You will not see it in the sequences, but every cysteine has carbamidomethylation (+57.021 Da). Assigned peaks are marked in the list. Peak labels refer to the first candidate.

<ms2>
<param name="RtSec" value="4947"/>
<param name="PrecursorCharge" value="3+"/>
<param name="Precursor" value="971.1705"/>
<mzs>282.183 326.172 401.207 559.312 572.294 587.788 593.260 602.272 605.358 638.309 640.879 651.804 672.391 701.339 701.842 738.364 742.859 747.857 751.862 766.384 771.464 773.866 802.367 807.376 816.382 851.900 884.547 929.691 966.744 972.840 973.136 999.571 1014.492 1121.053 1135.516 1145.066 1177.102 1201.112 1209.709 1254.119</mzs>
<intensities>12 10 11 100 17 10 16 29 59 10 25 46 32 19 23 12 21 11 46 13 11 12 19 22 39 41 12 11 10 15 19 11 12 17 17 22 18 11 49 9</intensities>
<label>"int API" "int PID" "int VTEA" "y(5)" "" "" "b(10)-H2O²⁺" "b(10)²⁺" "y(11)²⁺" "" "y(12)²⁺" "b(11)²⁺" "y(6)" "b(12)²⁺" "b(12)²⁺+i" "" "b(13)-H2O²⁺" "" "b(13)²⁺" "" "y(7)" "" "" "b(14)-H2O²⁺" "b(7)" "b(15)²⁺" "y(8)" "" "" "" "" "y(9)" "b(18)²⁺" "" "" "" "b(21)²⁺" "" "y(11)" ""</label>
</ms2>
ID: VEDKEQSCQVVVTEAPIDIVIPLSDK
Assignment confidence: 90%
Modified residues: only the fixed ones; Mass error: +0.0 ppm; Explained intensity: 74%; Order taken from the database: V1-S7, C8-V10, P16-I17, P22-K26

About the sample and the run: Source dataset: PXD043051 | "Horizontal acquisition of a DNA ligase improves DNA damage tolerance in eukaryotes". Organism of origin: Adineta vaga. Sample details: material: whole animal soluble protein extract. The peptides result from digestion with trypsin. What were the spectra measured on? timsTOF Pro.